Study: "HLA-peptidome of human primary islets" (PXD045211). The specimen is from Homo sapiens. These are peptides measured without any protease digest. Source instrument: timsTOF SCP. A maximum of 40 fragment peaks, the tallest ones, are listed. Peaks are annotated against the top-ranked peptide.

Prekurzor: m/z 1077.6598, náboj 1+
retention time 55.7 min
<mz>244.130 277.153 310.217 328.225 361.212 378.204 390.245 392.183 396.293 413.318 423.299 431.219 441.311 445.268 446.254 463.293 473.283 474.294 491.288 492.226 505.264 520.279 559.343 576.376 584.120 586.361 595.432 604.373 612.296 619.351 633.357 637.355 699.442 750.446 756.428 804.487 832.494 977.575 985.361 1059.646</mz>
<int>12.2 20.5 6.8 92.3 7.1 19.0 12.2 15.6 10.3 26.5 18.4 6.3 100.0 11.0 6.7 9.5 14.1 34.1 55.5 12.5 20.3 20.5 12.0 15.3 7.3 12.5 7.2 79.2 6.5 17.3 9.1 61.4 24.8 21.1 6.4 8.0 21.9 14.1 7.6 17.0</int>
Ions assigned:
361.21,y(3) +DKV
474.29,y(4) +L
637.36,y(5) +Y
750.45,y(6) +I
328.23,b(3) +TLI
441.31,b(4) +I
604.37,b(5) +Y
832.49,b(7) +LD
619.35,y(5)-H2O
423.30,b(4)-H2O
586.36,b(5)-H2O
699.44,b(6)-H2O
413.32,a(4)
576.38,a(5)
804.49,a(7)
1059.65,parent-H2O
244.13,internal-DK
277.15,internal-IY
390.25,internal-IIY
392.18,internal-YLD
505.26,internal-IYLD
520.28,internal-YLDK
Best hit: TLIIYLDKV (0.99)
Modified residues: none; Calculated mass: 1076.6481 Da; Backbone bonds with an ion: 5 of 8; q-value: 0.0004